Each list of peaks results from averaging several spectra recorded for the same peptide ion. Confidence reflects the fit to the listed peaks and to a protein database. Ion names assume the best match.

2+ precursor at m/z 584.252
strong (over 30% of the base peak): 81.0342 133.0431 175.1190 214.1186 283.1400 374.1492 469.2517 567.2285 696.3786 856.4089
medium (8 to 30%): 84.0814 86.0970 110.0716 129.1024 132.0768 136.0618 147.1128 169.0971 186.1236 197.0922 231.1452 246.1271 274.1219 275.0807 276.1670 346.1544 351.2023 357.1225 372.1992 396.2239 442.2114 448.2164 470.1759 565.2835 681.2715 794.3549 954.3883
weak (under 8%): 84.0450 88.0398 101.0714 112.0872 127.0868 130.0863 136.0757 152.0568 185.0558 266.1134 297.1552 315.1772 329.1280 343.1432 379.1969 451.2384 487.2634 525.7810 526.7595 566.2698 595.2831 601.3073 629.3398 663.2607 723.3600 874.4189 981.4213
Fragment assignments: 175.1190 is y1, 470.1759 is y4, 567.2285 is y5, 681.2715 is y6, 794.3549 is y7, 954.3883 is y8, 214.1186 is b2, 374.1492 is b3, 315.1772 is y3-H3PO4, 372.1992 is y4-H3PO4, 469.2517 is y5-H3PO4, 663.2607 is y6-H2O, 696.3786 is y7-H3PO4, 856.4089 is y8-H3PO4, 197.0922 is b2-NH3, 357.1225 is b3-NH3, 186.1236 is a2, 346.1544 is a3, 246.1271 is internal C(cam)I-CO, 274.1219 is internal C(cam)I, 275.0807 is internal NC(cam), 86.0970 is immonium L/I, 112.0872 is immonium R-NH3, 133.0431 is immonium C(cam)
Sequence: VNC(cam)INPGGT(ph)R - 0.99
Formula: C43H75N16O18PS | Matched intensity: 61%

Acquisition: The analysed material came from Escherichia coli. The technique used to fragment the peptides was HCD.